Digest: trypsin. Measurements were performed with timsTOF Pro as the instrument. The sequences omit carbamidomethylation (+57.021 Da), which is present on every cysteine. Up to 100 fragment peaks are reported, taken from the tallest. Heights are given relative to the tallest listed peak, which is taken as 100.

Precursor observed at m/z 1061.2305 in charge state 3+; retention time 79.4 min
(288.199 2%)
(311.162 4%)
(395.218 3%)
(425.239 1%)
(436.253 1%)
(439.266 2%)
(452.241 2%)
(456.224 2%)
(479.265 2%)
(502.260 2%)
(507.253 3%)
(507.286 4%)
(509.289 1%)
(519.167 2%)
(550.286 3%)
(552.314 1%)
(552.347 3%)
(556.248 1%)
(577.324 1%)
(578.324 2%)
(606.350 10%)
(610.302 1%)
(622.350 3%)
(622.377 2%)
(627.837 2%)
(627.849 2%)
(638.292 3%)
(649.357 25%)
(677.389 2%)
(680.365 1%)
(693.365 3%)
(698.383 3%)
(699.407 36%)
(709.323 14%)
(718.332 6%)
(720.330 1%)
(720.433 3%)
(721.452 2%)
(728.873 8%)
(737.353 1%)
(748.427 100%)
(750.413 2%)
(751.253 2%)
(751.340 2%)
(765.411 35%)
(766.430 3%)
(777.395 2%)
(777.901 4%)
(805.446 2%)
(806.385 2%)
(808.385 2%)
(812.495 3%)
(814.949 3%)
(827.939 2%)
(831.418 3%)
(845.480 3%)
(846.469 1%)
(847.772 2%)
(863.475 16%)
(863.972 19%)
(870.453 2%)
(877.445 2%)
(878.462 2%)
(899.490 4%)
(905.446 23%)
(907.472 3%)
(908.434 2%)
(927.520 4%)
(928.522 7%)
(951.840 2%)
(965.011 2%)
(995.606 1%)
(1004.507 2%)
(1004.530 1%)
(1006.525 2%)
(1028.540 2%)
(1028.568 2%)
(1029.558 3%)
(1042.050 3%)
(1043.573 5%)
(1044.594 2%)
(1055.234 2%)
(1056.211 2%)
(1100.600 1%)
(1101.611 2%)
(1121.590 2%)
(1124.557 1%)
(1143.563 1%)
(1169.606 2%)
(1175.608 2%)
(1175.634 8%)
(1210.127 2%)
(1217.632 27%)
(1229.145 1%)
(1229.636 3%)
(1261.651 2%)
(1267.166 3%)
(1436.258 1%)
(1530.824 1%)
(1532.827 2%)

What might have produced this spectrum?
AAPAPAAVVPPTGPGMAPVPTGVFTDIPISNIR (near certain, 99%)

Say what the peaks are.
288.20 y2, 479.27 b6, 502.26 internal PTGVF, 507.25 internal PPTGPG, 507.29 internal PAPAAV, 550.29 b7, 649.36 b8, 699.41 y6, 720.43 a9, 748.43 b9, 765.41 y14(2+), 812.50 y7, 814.95 y15(2+), 845.48 b10, 863.48 y16(2+), 863.97 y16(2+) 13C, 927.52 y8, 1028.57 y9, 1043.57 b12, 1055.23 p-18(3+), 1100.60 b13, 1101.61 b13 13C, 1175.63 y10, 1217.63 y24(2+), 1267.17 y25(2+), 1436.26 y29(2+)

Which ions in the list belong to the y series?
y2, y6, y7, y8, y9, y10, y14, y15, y16, y24, y25 and y29.